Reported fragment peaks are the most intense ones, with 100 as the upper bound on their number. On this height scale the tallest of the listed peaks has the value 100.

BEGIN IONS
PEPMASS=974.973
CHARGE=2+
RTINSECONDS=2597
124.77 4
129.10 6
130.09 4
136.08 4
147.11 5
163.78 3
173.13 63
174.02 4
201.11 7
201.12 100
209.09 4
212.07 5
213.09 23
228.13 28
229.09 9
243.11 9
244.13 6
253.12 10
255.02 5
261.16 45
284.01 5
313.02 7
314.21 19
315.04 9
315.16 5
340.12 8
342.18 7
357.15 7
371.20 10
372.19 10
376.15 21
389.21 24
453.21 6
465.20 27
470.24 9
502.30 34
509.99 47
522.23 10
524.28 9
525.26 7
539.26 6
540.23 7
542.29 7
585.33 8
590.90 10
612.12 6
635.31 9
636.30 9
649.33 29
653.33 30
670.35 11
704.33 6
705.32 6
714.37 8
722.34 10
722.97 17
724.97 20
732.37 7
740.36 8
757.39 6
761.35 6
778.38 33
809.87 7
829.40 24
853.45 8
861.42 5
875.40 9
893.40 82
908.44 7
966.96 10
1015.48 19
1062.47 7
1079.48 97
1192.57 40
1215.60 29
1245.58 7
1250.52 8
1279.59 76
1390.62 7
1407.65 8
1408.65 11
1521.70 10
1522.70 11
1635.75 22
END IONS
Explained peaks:
b(2) 201.12
y(8) 1079.48
y(7) 893.40
y(10) 1279.59
a(2) 173.13
y(2) 261.16
y(9) 1192.57
y(4) 502.30
y(6) 778.38
b(6)-NH3 653.33
y(10)-CH4SO 1215.60
y(5) 649.33
int. IN 228.13
y(3) 389.21
y(7)-CH4SO 829.40
y(13) 1635.75
b(3) 314.21
y(8)-CH4SO 1015.48
y(12) iso1 1522.70
b(6) 670.35
y(11) iso1 1408.65
y(12) 1521.70
y(3)-NH3 372.19
y(3)-H2O 371.20
int. NN 229.09
y(7)-H2O 875.40
b(5)-H2O 524.28
int. INNQ 470.24
int. NQ 243.11
y(11) 1407.65
b(7)-NH3 740.36
y(5)-CH4SO 585.33
b(8)-NH3 853.45
y(8)^2 540.23
y(8)-NH3 1062.47
y(11)-NH3 1390.62
b(5)-NH3 525.26
y(13)-NH3^2 809.87
int. INN 342.18
b(5) 542.29
y(12)^2 761.35
y(2)-NH3 244.13
y(11)^2 704.33
b(7) 757.39
y(1)-H2O 129.10
y(1) 147.11
y(1)-NH3 130.09
Suggested sequence: TVINNQSLWDEM[Oxidation]LQNK
Probability correct: 0.99
Molecular formula: C83H133N23O29S
Share of listed intensity explained: 74%
Bonds covered: 14 of 15
Source protein: Thioredoxin domain-containing protein 3 (NME8, Q8N427)
Residues: 12-27
Species: Homo sapiens
Observed mass: 1947.931 Da

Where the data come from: The sample is from Homo sapiens. These are HCD spectra.